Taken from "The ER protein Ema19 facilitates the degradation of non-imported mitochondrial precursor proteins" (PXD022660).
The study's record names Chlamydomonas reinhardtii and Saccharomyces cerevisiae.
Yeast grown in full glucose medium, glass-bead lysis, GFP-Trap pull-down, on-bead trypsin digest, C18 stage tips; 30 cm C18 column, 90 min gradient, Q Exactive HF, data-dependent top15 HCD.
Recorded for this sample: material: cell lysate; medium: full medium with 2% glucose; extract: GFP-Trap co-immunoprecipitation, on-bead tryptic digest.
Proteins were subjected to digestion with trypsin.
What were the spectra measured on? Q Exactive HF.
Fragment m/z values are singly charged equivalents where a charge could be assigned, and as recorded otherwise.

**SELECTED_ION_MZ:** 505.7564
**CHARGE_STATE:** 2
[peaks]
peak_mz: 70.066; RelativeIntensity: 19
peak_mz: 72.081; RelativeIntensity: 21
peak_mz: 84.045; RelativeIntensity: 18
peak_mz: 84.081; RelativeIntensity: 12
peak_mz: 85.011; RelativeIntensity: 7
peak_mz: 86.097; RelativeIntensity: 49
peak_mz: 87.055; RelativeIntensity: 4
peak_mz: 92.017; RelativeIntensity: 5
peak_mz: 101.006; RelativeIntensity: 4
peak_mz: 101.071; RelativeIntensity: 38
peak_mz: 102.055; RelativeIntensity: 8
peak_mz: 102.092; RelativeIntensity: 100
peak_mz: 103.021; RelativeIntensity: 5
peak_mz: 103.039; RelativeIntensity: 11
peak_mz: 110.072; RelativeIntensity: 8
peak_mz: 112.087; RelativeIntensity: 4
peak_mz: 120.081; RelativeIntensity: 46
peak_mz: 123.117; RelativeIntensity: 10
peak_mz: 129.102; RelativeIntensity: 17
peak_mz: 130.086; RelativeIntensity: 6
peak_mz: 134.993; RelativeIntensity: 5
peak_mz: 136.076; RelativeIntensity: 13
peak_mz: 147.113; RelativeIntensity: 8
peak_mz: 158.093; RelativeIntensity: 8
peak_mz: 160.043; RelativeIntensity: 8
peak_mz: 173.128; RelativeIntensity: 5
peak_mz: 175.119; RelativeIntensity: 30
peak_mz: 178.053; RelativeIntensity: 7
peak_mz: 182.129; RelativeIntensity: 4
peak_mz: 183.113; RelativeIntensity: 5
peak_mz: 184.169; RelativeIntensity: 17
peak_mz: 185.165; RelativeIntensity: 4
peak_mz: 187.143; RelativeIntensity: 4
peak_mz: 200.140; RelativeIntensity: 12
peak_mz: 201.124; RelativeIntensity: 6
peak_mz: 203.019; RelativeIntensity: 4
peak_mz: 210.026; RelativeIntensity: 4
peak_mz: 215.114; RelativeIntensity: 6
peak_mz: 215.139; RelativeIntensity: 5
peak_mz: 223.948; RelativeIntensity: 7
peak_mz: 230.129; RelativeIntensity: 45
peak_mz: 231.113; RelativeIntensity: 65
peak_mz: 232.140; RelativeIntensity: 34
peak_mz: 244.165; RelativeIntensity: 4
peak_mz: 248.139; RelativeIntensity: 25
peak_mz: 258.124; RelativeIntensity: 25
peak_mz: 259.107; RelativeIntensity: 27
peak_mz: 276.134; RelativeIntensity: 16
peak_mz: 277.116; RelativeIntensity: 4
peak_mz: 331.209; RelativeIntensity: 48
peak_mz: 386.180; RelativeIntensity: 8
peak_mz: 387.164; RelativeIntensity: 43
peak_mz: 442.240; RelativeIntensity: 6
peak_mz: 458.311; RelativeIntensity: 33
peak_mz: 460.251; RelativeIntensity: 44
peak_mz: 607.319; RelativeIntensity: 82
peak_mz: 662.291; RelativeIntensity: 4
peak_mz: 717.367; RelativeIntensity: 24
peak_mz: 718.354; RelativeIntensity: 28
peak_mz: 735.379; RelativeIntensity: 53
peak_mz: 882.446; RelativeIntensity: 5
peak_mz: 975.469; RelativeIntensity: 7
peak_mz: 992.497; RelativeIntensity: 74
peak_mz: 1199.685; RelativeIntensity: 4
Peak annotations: y1 +R (175.12) | y2 +G (232.14) | y3 +V (331.21) | y4 +E (460.25) | y5 +F (607.32) | y6 +Q (735.38) | y7 +F (882.45) | b2 +QF (276.13) | y1-NH3 (158.09) | y2-NH3 (215.11) | y4-H2O (442.24) | y6-H2O (717.37) | y6-NH3 (718.35) | b2-H2O (258.12) | b2-NH3 (259.11) | b3-H2O (386.18) | b3-NH3 (387.16) | b5-H2O (662.29) | a1 (101.07) | a2 (248.14) | int. FE (277.12) | immonium V (72.08) | immonium E-H2O (84.05) | immonium E (102.06) | immonium R-NH3 (112.09) | immonium F (120.08)
Peptide: QFQFEVGR
Reliability: firm, 99%
Modifications: none
Molecular formula: C46H67N13O13
Mass error: +0.1 ppm
Share of listed intensity explained: 52%
Source protein: CTP synthase 2 (URA8, P38627)
Position in protein: 165-172
Observed mass: 1009.498 Da
Order not fixed by the main ion series: none